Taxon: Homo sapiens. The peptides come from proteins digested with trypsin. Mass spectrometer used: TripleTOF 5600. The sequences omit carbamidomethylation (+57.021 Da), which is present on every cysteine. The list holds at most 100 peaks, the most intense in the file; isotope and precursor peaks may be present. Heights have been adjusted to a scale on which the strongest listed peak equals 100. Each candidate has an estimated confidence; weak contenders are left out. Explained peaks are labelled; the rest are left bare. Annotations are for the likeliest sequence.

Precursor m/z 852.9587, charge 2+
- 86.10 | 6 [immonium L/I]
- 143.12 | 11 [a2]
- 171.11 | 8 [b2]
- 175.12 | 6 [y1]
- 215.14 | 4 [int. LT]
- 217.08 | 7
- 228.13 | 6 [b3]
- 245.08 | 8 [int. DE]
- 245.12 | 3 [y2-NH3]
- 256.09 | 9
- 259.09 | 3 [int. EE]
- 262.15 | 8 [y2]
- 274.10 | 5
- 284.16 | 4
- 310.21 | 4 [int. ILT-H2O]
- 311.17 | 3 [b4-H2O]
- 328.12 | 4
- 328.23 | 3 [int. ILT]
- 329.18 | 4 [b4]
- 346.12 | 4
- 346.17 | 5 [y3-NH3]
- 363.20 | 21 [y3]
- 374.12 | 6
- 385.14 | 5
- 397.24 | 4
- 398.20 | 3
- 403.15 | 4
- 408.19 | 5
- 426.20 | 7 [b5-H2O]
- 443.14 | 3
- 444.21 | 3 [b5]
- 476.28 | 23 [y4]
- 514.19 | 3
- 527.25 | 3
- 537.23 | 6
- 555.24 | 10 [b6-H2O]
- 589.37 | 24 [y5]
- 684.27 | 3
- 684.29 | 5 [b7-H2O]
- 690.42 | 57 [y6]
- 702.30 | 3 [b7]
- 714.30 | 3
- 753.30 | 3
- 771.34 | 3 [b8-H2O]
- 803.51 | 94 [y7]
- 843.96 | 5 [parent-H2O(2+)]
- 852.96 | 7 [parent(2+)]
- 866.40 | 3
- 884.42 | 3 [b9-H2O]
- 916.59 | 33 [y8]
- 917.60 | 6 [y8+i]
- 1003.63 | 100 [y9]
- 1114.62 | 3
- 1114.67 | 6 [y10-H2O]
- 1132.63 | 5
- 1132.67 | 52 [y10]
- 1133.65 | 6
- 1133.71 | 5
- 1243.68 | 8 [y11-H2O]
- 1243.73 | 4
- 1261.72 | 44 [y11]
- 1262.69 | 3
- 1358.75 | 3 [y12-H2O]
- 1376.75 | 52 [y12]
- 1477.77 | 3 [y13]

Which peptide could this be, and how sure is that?
GLGTDEESILTLLTSR
Confidence: 0.99

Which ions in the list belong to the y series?
y1, y2, y3, y4, y5, y6, y7, y8, y9, y10, y11, y12 and y13.

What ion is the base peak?
The peak at m/z 1003.63 belongs to y9, i.e. the last 9 residues (SILTLLTSR), charge 1+.

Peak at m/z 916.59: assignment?
m/z 916.59 represents y8, namely the last 8 residues (ILTLLTSR), charge 1+.